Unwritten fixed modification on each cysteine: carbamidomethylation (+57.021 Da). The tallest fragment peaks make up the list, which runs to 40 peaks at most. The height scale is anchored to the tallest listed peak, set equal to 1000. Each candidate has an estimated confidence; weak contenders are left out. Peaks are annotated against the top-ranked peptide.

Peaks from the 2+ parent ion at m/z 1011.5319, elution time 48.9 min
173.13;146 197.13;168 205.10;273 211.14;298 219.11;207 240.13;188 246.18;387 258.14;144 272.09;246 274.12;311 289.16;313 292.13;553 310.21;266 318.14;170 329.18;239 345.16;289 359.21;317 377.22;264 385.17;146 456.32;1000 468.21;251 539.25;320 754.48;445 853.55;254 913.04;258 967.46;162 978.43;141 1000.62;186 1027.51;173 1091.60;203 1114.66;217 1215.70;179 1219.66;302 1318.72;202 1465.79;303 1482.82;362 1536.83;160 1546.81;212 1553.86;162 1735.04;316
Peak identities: y4 at 456.32; b3 at 292.13; y7 at 754.48; y2 at 246.18; y14-CH4SO at 1482.82; b3-H2O at 274.12; b2 at 205.10; int(PLV) at 310.21; y8 at 853.55; int(GSIA) at 329.18; y10 at 1114.66; y14 at 1546.81; int(GSI-H2O) at 240.13; y9 at 1000.62; y11 at 1215.70; y15-CH4SO at 1553.86; int(GSI) at 258.14
Possible sequences:
- FGSIAPSM(+15.99)TNFVANLPLVK - 90%
PTMs: oxidation on M8 | Molecular formula: C93H148N22O26S | Monoisotopic mass: 2021.0656 Da | Cleavages seen: 10 of 18 | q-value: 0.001 | Source protein: D-lactate dehydrogenase (Cytochrome) (Fjoh_4811, A5FAF2) | Residues: 676-694 | Order taken from the database: F1-G2, I4-A5, P6-M8, A13-L15, P16-L17, V18-K19

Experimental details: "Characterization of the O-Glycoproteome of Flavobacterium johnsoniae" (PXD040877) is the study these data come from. Sample from Flavobacterium johnsoniae UW101. Conditions of this sample: strain: UW101; extract: SDS-PAGE gel bands, trypsin digest. For digestion, trypsin was used. The peptides were measured on Orbitrap Fusion Lumos.